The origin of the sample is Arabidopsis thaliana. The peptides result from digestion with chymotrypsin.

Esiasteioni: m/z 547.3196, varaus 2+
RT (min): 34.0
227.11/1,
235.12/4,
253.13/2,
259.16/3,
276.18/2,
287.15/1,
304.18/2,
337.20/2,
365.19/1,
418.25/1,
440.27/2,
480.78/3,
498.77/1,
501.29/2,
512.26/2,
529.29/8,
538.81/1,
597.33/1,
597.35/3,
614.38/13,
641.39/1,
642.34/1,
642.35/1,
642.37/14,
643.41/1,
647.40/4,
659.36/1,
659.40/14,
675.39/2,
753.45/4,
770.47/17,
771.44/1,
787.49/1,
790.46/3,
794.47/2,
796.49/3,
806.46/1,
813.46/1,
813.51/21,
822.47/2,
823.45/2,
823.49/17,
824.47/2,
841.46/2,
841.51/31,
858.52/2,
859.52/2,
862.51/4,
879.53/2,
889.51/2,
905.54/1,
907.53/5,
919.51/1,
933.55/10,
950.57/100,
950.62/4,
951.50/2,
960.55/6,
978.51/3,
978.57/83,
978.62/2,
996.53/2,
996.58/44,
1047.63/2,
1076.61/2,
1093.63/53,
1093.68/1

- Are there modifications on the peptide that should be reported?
  No, none.

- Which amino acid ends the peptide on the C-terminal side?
  Proline (P)

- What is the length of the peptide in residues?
  Peptide length = 9 residues.

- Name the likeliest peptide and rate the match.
  RFPQIKAHP
Conf.: almost certain
Competing matches: none

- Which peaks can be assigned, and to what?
  253.13 = y_2, 790.46 = y_7, 304.18 = b_2, 529.29 = b_4, 642.37 = b_5, 770.47 = b_6, 841.51 = b_7, 978.57 = b_8, 235.12 = y_2-H2O, 287.15 = b_2-NH3, 512.26 = b_4-NH3, 753.45 = b_6-NH3, 823.49 = b_7-H2O, 960.55 = b_8-H2O, 480.78 = b_8-H2O++, 276.18 = a_2, 501.29 = a_4, 614.38 = a_5, 813.51 = a_7, 950.57 = a_8, 538.81 = parent-NH3++, 1093.63 = parent, 337.20 = int KAH, 675.39 = int PQIKAH